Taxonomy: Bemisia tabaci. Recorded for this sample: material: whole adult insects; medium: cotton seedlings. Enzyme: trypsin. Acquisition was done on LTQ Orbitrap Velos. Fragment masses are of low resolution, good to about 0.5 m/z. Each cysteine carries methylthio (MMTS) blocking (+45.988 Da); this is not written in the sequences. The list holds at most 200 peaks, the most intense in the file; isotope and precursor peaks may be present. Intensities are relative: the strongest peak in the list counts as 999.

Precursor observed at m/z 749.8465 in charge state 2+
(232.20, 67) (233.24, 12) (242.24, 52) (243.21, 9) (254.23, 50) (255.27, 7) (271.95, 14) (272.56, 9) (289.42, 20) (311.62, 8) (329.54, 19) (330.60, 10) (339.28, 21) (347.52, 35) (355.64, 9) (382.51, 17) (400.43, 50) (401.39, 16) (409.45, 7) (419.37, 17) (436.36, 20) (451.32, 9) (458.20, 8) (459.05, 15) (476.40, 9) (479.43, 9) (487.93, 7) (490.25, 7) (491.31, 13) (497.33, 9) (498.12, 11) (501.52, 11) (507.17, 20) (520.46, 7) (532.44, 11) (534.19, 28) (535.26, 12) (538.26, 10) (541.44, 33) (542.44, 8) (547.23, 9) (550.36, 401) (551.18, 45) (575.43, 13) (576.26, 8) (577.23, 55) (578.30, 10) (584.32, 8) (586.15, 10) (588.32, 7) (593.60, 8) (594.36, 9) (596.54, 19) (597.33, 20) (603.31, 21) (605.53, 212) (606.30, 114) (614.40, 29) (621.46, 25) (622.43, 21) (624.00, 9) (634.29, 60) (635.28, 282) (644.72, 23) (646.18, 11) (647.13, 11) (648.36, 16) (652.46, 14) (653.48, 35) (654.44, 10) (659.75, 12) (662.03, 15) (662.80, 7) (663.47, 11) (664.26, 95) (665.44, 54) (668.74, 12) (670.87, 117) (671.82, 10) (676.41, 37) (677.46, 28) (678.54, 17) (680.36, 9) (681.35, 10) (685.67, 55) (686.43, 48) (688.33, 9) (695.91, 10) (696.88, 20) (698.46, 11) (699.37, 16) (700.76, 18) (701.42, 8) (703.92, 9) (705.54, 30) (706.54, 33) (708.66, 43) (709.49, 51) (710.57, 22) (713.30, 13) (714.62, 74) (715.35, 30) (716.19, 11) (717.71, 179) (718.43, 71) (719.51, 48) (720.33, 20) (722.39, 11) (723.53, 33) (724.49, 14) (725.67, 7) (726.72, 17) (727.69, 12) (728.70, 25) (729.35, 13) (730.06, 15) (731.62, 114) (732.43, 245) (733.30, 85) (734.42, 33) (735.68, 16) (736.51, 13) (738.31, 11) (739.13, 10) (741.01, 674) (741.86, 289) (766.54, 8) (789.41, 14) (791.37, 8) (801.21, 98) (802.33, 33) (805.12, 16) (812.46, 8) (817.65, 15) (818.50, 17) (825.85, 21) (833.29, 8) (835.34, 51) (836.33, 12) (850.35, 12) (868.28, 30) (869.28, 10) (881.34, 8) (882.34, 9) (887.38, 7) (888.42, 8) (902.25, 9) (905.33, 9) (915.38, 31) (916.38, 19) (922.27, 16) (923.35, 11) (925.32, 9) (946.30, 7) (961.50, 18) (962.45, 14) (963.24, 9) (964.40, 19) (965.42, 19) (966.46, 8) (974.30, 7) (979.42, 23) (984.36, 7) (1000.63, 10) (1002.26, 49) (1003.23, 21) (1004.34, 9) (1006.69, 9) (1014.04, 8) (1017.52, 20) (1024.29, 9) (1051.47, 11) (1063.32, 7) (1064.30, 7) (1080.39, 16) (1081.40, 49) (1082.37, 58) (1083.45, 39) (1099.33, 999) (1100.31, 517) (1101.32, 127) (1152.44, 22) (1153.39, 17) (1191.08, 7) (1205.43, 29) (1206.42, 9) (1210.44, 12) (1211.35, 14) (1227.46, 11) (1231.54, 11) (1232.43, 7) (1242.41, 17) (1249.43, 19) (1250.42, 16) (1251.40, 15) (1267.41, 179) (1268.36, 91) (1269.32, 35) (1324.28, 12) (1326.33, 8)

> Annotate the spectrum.
232.20 = y2, 550.36 = y10^2, 577.23 = y5, 578.30 = y5+i, 664.26 = y6, 665.44 = y6+i, 670.87 = y12^2, 741.01 = precursor-18^2, 801.21 = y7, 802.33 = y7+i, 835.34 = b8, 836.33 = b8+i, 915.38 = y8, 916.38 = y8+i, 1002.26 = y9, 1003.23 = y9+i, 1081.40 = y10-18, 1082.37 = y10-17, 1083.45 = y10-17+i, 1099.33 = y10, 1100.31 = y10+i, 1152.44 = b11, 1153.39 = b11+i, 1267.41 = b12, 1268.36 = b12+i

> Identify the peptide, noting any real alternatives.
- ASLQPSNHSTEDGR, 0.99

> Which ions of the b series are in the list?
b8, b11 and b12.

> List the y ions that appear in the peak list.
y2, y5, y6, y7, y8, y9, y10 and y12.

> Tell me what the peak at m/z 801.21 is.
Ion y7 is the peak at m/z 801.21: the last 7 residues (HSTEDGR), charge 1+.

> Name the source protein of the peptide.
Drebrin-like protein (BEMITA_LOCUS14148, A0A9P0FAY7), residues 319 to 332.